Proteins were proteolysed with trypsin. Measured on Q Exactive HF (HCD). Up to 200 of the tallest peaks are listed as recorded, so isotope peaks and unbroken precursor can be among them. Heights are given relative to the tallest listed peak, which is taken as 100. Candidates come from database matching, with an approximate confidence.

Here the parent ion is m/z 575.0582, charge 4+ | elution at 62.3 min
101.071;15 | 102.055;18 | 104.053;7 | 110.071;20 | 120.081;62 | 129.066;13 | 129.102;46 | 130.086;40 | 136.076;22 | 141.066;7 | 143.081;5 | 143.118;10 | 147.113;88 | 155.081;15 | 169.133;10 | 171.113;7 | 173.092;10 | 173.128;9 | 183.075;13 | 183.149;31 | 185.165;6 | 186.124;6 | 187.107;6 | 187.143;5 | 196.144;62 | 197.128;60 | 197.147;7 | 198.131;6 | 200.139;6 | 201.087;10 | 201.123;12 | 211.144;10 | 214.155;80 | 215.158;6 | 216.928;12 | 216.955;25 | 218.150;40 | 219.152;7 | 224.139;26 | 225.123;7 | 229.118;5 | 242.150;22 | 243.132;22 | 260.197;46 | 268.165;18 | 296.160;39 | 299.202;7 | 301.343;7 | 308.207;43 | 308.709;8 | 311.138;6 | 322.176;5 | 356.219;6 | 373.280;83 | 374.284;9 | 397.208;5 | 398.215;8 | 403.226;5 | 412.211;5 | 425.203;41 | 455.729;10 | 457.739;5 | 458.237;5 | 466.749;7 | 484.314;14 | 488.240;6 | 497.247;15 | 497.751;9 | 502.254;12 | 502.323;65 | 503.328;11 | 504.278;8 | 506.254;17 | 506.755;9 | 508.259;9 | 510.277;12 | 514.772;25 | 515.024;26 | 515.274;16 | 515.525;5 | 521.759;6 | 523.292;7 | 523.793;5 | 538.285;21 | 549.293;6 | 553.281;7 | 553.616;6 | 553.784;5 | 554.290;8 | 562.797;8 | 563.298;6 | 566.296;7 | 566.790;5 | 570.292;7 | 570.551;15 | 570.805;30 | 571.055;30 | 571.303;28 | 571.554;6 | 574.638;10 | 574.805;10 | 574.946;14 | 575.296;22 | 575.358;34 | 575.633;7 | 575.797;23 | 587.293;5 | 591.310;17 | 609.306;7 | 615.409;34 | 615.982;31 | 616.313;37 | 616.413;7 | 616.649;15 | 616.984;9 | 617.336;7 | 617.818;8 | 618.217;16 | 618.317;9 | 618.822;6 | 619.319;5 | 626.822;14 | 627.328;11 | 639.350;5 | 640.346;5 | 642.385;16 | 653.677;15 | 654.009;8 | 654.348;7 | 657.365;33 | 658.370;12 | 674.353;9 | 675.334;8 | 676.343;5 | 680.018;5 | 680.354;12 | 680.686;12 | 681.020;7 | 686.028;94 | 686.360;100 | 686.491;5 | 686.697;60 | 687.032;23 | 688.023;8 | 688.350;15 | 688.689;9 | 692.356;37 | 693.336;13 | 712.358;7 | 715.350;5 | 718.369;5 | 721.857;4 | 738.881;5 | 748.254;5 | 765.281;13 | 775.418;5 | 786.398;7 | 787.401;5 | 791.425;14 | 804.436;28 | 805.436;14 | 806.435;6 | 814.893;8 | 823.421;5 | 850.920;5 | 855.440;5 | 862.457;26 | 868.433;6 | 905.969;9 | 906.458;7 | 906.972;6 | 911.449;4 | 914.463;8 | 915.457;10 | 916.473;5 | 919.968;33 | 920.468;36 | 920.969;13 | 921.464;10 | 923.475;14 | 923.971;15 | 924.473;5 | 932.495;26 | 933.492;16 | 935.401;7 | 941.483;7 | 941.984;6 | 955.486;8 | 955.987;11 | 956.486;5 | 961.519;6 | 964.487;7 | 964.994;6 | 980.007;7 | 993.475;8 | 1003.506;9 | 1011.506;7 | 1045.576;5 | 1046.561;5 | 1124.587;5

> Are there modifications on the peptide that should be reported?
No, there is none to report.

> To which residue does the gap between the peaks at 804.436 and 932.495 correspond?
Measured gap 128.059 versus residue mass 128.059: a match to glutamine (Q).

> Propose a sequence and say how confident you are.
QLPIHRDGFSTLQFPRGEAK (prob. 0.99)

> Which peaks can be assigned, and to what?
101.071: a1
102.055: immonium E
110.071: immonium H
120.081: immonium F
129.102: y1-H2O
130.086: y1-NH3
147.113: y1
200.139: y2-H2O
201.123: y2-NH3
214.155: a2
215.158: a2 iso1
218.150: y2
219.152: y2 iso1
224.139: b2-H2O
225.123: b2-NH3
242.150: b2
322.176: b3-NH3
466.749: y8++
514.772: y18++++
515.024: y18++++ iso1
515.274: y18++++ iso2
515.525: y18++++ iso3
523.292: y9++
523.793: y9++ iso1
570.292: y15+++
570.551: parent-H2O++++
570.805: parent-NH3++++
571.055: parent-NH3++++ iso1
571.303: parent-NH3++++ iso2
571.554: parent-NH3++++ iso3
615.982: y16+++
616.313: y16+++ iso1
616.649: y16+++ iso2
616.984: y16+++ iso3
617.336: y11++
617.818: b11-H2O++
618.317: b11-NH3++
618.822: b11-NH3++ iso1
619.319: b11-NH3++ iso2
626.822: b11++
627.328: b11++ iso1
639.350: y6-H2O
653.677: y17+++
654.009: y17+++ iso1
654.348: y17+++ iso2
657.365: y6
658.370: y6 iso1
686.028: y18+++
686.360: y18+++ iso1
686.697: y18+++ iso2
687.032: y18+++ iso3
738.881: b13-NH3++
804.436: y7
805.436: y7 iso1
806.435: y7 iso2
914.463: y16-H2O++
923.475: y16++
923.971: y16++ iso1
924.473: y16++ iso2
932.495: y8
933.492: y8 iso1
980.007: y17++
1045.576: y9
1046.561: b9-H2O